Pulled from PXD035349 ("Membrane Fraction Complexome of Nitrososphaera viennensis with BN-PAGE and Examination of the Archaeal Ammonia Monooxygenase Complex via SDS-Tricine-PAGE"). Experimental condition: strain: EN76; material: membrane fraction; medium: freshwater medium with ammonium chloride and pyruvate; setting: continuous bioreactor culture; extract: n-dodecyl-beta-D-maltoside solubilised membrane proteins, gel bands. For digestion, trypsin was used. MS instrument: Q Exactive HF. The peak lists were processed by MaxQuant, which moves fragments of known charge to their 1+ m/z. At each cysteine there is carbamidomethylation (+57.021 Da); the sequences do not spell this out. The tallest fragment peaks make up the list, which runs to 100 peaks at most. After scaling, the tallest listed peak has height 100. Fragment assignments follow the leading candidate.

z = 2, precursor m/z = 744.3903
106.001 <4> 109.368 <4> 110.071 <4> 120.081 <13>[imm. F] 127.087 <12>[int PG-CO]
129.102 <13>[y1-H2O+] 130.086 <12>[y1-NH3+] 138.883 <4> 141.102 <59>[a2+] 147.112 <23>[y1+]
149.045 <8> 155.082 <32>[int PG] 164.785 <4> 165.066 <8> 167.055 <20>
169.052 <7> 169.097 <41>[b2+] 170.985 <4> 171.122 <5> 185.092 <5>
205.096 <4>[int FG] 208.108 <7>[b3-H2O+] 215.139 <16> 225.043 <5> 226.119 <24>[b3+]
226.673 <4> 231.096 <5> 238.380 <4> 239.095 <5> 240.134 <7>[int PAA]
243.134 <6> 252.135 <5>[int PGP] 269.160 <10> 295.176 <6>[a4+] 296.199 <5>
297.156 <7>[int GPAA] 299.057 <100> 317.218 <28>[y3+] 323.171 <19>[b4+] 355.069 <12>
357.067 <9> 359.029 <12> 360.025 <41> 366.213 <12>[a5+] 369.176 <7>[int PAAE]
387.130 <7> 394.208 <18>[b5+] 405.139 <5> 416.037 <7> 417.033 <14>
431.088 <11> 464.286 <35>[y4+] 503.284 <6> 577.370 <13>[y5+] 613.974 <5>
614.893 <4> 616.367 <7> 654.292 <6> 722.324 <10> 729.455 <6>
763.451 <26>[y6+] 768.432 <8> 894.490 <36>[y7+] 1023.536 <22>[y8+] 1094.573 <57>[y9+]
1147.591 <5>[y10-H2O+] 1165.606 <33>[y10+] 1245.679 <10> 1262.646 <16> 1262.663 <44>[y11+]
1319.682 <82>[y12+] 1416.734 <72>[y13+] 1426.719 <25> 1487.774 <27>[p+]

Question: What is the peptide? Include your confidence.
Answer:
  APGPAAEMWIFGLK | almost certain

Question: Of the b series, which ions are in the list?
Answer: b2, b3, b4 and b5.